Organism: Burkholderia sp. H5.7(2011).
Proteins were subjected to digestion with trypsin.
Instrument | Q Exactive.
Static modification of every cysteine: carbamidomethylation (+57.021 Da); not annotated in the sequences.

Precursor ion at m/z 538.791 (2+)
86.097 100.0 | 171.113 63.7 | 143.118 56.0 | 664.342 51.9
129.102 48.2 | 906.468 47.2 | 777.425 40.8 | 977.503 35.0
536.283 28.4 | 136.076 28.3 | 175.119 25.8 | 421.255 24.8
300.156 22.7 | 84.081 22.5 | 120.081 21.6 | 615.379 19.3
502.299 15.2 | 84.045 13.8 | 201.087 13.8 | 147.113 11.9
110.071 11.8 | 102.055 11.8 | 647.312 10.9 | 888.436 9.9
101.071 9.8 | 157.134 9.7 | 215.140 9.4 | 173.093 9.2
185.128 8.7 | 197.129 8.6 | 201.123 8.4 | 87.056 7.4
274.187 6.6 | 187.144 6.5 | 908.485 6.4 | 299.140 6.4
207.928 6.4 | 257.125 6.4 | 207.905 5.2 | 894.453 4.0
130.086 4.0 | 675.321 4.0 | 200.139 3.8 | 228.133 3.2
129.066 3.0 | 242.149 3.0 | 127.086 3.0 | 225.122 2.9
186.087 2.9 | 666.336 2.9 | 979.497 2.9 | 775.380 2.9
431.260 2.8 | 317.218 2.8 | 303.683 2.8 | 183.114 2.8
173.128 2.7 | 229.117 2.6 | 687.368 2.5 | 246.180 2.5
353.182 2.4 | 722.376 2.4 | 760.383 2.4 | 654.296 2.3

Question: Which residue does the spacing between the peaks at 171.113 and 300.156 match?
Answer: It works out to 129.043, which fits glutamate (E) (residue mass 129.043).

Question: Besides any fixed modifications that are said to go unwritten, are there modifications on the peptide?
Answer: No, none.

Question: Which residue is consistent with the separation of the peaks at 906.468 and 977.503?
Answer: It works out to 71.035, which fits alanine (A) (residue mass 71.037).

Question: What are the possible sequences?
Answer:
  VAELQDFVR: confident

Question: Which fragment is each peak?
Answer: 175.119 y1; 274.187 y2; 421.255 y3; 536.283 y4; 664.342 y5; 777.425 y6; 906.468 y7; 977.503 y8; 171.113 b2; 300.156 b3; 647.312 y5-NH3; 143.118 a2; 173.093 AE-CO internal; 201.087 AE internal; 242.149 LQ internal; 84.045 Imm-E-H2O; 86.097 Imm-L/I; 101.071 Imm-Q; 102.055 Imm-E; 120.081 Imm-F

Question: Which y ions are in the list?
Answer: y1, y2, y3, y4, y5, y6, y7 and y8.